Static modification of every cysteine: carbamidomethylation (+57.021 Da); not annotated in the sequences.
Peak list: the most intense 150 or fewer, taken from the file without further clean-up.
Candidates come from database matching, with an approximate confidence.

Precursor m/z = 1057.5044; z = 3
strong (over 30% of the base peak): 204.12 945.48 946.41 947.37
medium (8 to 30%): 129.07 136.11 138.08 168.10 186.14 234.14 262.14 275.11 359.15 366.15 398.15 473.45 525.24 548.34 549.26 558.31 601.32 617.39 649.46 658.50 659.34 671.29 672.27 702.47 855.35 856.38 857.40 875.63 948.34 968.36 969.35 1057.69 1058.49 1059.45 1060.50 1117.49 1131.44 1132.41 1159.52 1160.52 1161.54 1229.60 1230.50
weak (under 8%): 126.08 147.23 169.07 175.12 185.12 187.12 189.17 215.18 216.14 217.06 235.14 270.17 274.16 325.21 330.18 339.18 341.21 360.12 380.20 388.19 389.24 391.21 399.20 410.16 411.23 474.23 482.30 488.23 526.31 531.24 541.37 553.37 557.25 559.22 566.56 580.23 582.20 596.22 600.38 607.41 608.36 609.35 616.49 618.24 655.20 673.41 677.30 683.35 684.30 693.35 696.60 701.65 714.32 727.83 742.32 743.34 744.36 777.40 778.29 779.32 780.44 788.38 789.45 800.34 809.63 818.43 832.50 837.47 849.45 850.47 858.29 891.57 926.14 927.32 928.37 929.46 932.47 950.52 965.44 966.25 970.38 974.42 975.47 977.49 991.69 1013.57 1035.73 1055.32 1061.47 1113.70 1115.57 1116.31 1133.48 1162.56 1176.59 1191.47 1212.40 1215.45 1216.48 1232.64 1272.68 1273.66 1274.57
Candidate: NFPPSQDASGDLYTTSSQLTLPATQ[+0.9840]CLAGK with an M+1 precursor, possible; else NFPPSQ[+0.9840]DASGDLYTTSSQLTLPATQCLAGK with an M+1 precursor, unlikely
Source protein: Immunoglobulin heavy constant alpha 1 (IGHA1, P01876)
Residues: 52-81
Organism: Homo sapiens
Ions assigned for the first candidate:
ion	m/z
y9	946.41
y9+i	947.37
y2	204.12
y11	1160.52
y3^2	138.08
Y immonium	136.11
a2	234.14
b3	359.15
y11+i	1161.54
y2-H2O	186.14
b12	1229.60
b5-H2O	525.24
y1-H2O	129.07
y3	275.11
b6	671.29
y5	548.34
b2	262.14
b12+i	1230.50
y9-H2O	928.37
y7	778.29
y4	388.19
b9-NH3	927.32
y12	1273.66
y8	849.45
y6	677.30
b3+i	360.12
y15^2	788.38

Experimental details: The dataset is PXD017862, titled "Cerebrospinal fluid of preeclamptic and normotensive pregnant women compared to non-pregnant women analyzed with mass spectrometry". Material from Homo sapiens was analysed. Experimental condition: material: cerebrospinal fluid. The digestion used trypsin. These are HCD spectra acquired on Orbitrap Fusion Lumos. Fragment masses are of low resolution, good to about 0.5 m/z.